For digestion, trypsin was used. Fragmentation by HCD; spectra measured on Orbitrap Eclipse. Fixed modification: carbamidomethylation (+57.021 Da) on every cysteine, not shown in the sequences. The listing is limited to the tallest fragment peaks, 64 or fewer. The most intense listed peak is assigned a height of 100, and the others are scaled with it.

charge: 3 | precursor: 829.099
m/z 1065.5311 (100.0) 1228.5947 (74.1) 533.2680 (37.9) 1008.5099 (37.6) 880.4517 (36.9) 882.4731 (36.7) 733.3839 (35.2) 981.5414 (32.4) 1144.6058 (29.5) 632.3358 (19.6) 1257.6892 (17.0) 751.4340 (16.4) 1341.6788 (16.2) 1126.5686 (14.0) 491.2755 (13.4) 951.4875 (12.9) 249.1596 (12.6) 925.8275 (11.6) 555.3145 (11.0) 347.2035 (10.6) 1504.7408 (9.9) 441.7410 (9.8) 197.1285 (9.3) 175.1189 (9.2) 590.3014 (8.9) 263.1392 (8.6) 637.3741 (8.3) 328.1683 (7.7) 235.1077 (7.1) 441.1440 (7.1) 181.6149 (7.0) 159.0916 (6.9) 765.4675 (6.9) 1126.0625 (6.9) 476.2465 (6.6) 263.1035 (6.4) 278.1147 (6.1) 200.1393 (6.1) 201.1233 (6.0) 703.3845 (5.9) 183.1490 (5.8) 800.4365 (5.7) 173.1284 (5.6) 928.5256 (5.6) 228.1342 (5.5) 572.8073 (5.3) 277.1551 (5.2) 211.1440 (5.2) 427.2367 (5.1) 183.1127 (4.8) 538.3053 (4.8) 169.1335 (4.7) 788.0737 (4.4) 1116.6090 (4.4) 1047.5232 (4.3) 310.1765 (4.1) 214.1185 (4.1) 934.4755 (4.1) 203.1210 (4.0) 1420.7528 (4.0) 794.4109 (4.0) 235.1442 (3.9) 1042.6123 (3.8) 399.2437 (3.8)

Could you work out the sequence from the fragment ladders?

For precursor m/z 829.099 and charge 3+: neutral mass 2484.275 Da.

y ladder, read from the C-terminal end, beginning with water plus a proton (19.018):
y1 175.1189: +156.1011 = R
y3 347.2035: +172.0846 = a gap that fits A + T (order open)
y4 476.2465: +129.0430 = E
y5 533.2680: +57.0215 = G
y6 632.3358: +99.0678 = V
y7 733.3839: +101.0481 = T
y8 880.4517: +147.0678 = F
y9 951.4875: +71.0358 = A
y10 1008.5099: +57.0224 = G
y11 1065.5311: +57.0212 = G
y12 1228.5947: +163.0636 = Y
y13 1341.6788: +113.0841 = L/I
y14 1504.7408: +163.0620 = Y
The last y ion falls 980.54 short of MH+, which corresponds to a gap of unknown composition

b series, N-terminal end first, starting from the mass of a proton (1.007):
b(n) 555.3145: +554.3072 = a gap of unknown composition
b(n) 751.4340: +196.1195 = a gap that fits P + V (order open)
b(n) 882.4731: +131.0391 = M
b(n) 981.5414: +99.0683 = V
b(n) 1144.6058: +163.0644 = Y
b(n) 1257.6892: +113.0834 = L/I
b(n) 1420.7528: +163.0636 = Y

These steps get as far as (554.3072 Da)(196.1195 Da)MVYLYGGAFTVGE(172.0846 Da)R, leaving the gaps open. Each L may be isoleucine.

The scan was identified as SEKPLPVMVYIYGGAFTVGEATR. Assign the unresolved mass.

Gap 554.3072 -> SEKPL (554.306)
Gap 196.1195 -> PV (196.121)
Gap 172.0846 -> AT (172.085)
The peptide's calculated mass is 2484.272 Da.

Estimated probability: 99%
Ion assignments: 169.1335 int PV-CO | 173.1284 int TV-CO | 175.1189 y1 | 183.1127 int TV-H2O | 183.1490 int PL-CO | 197.1285 int PV | 201.1233 int TV | 211.1440 int PL | 235.1442 int VY-CO | 249.1596 int YI-CO | 263.1392 int VY | 277.1551 int YI | 278.1147 int YGG | 328.1683 int PVM | 347.2035 y3 | 427.2367 int PVMV | 441.7410 b8 2+ | 476.2465 y4 | 491.2755 b9 2+ | 533.2680 y5 | 538.3053 int PLPVM | 555.3145 b5 | 572.8073 b10 2+ | 590.3014 int PVMVY | 632.3358 y6 | 637.3741 int PLPVMV | 703.3845 int PVMVYI | 733.3839 y7 | 751.4340 b7 | 794.4109 b15-H2O 2+ | 880.4517 y8 | 882.4731 b8 | 951.4875 y9 | 981.5414 b9 | 1008.5099 y10 | 1047.5232 y11-H2O | 1065.5311 y11 | 1116.6090 a10 | 1144.6058 b10 | 1228.5947 y12 | 1257.6892 b11 | 1341.6788 y13 | 1420.7528 b12 | 1504.7408 y14